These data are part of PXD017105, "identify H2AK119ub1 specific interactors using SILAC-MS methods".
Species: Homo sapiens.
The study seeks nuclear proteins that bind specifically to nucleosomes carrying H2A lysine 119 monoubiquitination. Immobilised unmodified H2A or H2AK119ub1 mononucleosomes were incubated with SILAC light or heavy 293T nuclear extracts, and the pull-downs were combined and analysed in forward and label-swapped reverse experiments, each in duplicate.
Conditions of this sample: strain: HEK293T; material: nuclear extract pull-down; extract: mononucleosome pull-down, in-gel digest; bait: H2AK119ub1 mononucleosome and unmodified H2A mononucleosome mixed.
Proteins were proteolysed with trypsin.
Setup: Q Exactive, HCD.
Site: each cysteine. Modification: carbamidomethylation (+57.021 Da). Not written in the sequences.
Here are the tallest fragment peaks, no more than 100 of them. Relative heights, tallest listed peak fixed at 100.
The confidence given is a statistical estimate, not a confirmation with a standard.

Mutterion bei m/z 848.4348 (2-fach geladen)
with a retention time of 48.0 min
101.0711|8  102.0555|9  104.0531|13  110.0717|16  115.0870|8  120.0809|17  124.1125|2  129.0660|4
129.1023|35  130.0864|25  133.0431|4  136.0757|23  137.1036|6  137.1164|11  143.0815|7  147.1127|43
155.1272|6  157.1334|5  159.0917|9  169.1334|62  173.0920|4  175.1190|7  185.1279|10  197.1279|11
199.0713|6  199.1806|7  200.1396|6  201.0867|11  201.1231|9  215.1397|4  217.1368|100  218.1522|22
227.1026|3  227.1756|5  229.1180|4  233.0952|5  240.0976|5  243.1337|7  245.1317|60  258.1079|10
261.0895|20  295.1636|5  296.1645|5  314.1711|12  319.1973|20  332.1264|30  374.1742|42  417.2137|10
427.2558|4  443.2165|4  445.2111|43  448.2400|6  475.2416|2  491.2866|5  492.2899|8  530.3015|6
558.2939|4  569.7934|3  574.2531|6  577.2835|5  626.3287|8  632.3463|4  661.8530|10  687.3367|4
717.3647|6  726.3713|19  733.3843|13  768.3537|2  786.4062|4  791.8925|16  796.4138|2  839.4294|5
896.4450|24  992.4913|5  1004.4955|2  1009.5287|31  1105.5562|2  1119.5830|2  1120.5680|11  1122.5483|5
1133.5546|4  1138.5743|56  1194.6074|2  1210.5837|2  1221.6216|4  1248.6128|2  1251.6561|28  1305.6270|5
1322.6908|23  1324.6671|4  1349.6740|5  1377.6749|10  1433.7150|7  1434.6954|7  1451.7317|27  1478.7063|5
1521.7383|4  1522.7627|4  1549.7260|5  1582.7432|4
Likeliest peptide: IMEAIELYREETAK
Est. probability: 99%
Chemical formula: C74H122N18O25S | Matched intensity: 74% | Backbone bonds with an ion: 13 of 13 | From protein: WD repeat-containing protein 3 (WDR3, Q9UNX4) | Position in protein: 760-773 | Organism: Homo sapiens
Fragment ions: 147.1127: y(1); 218.1522: y(2); 319.1973: y(3); 448.2400: y(4); 577.2835: y(5); 733.3843: y(6); 896.4450: y(7); 1009.5287: y(8); 1138.5743: y(9); 569.7934: y(9)++; 1251.6561: y(10); 626.3287: y(10)++; 1322.6908: y(11); 661.8530: y(11)++; 1451.7317: y(12); 726.3713: y(12)++; 791.8925: y(13)++; 245.1317: b(2); 374.1742: b(3); 445.2111: b(4); 558.2939: b(5); 687.3367: b(6); 1119.5830: b(9); 1377.6749: b(11); 1478.7063: b(12); 129.1023: y(1)-H2O; 130.0864: y(1)-NH3; 200.1396: y(2)-H2O; 201.1231: y(2)-NH3; 1120.5680: y(9)-H2O; 1433.7150: y(12)-H2O; 1434.6954: y(12)-NH3; 717.3647: y(12)-H2O++; 217.1368: a(2); 417.2137: a(4); 530.3015: a(5); 1349.6740: a(11); 839.4294: precursor-H2O++; 157.1334: int(AI-CO); 173.0920: int(TA); 185.1279: int(AI); 201.0867: int(EA); 215.1397: int(IE-CO); 233.0952: int(ME-CO); 243.1337: int(IE); 261.0895: int(ME); 314.1711: int(EAI); 332.1264: int(MEA); 427.2558: int(AIEL); 443.2165: int(EAIE); 102.0555: Imm-E; 104.0531: Imm-M; 136.0757: Imm-Y